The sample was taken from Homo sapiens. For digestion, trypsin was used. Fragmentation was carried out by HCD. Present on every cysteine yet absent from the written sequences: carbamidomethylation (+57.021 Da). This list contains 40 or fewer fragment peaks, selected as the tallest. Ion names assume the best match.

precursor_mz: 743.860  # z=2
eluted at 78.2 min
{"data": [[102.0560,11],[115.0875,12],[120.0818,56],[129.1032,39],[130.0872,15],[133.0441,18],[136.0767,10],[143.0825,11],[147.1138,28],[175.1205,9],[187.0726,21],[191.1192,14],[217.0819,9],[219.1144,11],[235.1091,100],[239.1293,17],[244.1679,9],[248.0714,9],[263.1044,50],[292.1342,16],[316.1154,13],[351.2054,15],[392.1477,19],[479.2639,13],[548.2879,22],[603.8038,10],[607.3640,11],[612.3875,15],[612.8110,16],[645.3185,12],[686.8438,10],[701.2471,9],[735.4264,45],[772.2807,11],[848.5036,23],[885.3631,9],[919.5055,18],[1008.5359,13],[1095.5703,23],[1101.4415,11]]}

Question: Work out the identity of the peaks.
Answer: 102.0560 [imm E], 120.0818 [imm F], 129.1032 [y1-H2O], 130.0872 [y1-NH3], 133.0441 [imm C(cam)], 147.1138 [y1], 217.0819 [int(ES)], 235.1091 [a2], 248.0714 [int(SC)], 263.1044 [b2], 351.2054 [y3], 392.1477 [b3], 479.2639 [y4], 548.2879 [y10 2+], 603.8038 [y11-H2O 2+], 607.3640 [y5], 612.8110 [y11 2+], 735.4264 [y7], 848.5036 [y8], 1008.5359 [y9], 1095.5703 [y10]

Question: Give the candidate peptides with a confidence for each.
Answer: DFESCLGAKQGFK
Chance of being right: 99%